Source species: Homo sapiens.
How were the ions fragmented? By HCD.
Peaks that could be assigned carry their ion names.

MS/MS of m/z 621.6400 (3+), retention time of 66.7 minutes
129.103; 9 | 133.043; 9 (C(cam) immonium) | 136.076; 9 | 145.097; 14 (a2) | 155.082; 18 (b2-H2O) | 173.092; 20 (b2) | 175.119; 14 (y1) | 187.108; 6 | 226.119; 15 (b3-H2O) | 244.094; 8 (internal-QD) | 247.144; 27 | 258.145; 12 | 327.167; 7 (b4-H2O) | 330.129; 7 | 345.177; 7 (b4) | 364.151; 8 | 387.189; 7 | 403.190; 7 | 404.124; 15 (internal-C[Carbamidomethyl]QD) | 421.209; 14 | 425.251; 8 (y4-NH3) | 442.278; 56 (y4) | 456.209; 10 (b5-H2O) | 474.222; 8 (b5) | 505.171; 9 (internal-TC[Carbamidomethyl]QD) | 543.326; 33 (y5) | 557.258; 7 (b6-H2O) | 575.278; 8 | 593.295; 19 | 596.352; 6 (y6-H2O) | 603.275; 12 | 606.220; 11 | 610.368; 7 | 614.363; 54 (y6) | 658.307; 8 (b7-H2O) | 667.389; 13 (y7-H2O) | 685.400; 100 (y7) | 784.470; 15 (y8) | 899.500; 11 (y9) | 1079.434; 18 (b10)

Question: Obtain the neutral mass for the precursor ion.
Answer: The expression (m/z − 1.00728) × 3 evaluates to 1861.898 Da.

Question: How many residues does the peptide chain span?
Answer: Length: 18 residues.

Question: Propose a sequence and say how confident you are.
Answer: ATATETTC[Carbamidomethyl]QDVAATPVAR
Certainty: probable, 90%